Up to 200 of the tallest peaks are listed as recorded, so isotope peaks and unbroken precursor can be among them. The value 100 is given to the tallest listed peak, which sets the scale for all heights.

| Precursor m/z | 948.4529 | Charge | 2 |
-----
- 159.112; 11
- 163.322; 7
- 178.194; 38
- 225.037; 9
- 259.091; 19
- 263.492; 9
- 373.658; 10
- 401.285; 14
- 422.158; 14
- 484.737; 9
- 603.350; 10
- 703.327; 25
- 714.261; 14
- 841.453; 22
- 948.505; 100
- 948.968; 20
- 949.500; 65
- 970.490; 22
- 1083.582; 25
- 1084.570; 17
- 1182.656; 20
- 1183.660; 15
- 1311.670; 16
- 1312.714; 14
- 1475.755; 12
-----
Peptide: EEYYEVLEHTSDILR
Conf.: high, 99%
Lower-ranked matches: none
Mods: none | Elemental formula: C84H126N20O30 | Monoisotopic mass: 1894.8949 Da | Backbone bonds with an ion: 9 of 14 | Species: Homo sapiens | Neutral mass: 1894.891 Da
Fragment annotation: 259.091 [b2]; 401.285 [y3]; 422.158 [b3]; 603.350 [y5]; 714.261 [b5]; 841.453 [y7]; 970.490 [y8]; 1083.582 [y9]; 1182.656 [y10]; 1183.660 [y10 isotope]; 1311.670 [y11]

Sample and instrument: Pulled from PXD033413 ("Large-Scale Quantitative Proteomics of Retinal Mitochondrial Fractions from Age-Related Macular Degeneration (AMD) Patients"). Sampled organism(s): Homo sapiens. The digestion used trypsin. Data acquired on Orbitrap Fusion Lumos.